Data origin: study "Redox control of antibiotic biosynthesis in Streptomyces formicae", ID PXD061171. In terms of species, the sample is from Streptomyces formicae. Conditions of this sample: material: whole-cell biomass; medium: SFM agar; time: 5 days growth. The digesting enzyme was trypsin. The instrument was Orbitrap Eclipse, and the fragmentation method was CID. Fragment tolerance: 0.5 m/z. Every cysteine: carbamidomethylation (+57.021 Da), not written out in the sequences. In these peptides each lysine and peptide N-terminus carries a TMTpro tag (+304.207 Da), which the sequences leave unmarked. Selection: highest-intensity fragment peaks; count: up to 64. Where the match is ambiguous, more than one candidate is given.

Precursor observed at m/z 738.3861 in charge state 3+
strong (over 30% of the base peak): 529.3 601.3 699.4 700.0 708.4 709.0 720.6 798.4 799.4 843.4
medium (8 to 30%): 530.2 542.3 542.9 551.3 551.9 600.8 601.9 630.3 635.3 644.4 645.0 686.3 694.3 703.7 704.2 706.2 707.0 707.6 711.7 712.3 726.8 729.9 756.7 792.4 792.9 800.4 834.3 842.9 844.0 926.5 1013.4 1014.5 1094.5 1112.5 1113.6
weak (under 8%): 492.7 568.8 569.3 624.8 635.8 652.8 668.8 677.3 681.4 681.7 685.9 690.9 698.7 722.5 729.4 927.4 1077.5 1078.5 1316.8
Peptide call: HLSGESSVVSQPATPEQR 0.90
Modifications: only the fixed ones; Theoretical neutral mass: 2212.1409 Da; Cleavages seen: 7 of 17; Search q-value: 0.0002; From protein: Di-/tripeptide transporter (KY5_3226, A0A291Q9Y1); Position in protein: 207-224; Neutral mass: 2212.136 Da
Peak labels:
529.3 → y4
630.3 → y5
798.4 → y7
926.5 → y8
1013.4 → y9
1112.5 → y10
699.4 → b4
551.3 → b8^2
601.3 → b9^2
644.4 → b10^2
708.4 → b11^2
792.4 → b13^2
843.4 → b14^2
681.4 → b4-H2O
635.3 → b10-H2O^2
530.2 → y4+i
799.4 → y7+i
927.4 → y8+i
1014.5 → y9+i
1113.6 → y10+i